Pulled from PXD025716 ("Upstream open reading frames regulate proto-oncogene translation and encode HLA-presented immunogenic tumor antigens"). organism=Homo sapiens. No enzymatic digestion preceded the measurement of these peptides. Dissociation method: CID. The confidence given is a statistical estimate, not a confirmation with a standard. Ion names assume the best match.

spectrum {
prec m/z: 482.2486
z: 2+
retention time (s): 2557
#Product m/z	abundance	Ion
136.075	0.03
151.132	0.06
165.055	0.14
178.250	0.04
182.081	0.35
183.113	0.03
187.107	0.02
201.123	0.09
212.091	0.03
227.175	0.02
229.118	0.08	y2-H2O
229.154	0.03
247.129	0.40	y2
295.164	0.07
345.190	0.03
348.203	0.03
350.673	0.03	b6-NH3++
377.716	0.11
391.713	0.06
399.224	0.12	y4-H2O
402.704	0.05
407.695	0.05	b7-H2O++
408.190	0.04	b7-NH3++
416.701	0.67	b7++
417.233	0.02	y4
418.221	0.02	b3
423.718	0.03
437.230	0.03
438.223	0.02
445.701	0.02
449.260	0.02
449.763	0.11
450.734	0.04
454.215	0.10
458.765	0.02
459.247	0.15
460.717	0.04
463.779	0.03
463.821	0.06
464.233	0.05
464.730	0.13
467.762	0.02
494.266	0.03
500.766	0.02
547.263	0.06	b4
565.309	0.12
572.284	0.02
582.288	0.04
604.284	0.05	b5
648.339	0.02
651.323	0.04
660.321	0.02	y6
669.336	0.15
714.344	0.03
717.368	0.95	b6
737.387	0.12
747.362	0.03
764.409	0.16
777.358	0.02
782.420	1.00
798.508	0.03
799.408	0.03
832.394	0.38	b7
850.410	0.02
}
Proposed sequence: FRNEGIDL
Certainty: 0.99
Chemical formula: C42H66N12O14
Monoisotopic mass: 962.4821 Da
Precursor mass error: +0.5 ppm
Bond coverage: 6 of 7
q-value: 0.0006
Taxon: Homo sapiens
Precursor neutral mass: 962.483 Da
Residues whose order the peaks leave open: F1-R2
Probably co-isolated: LPHTGYIY (2+, m/z 482.25): y1 182.081, y2 295.164, b3 348.203, b6 669.336, b7 782.420, y7 850.410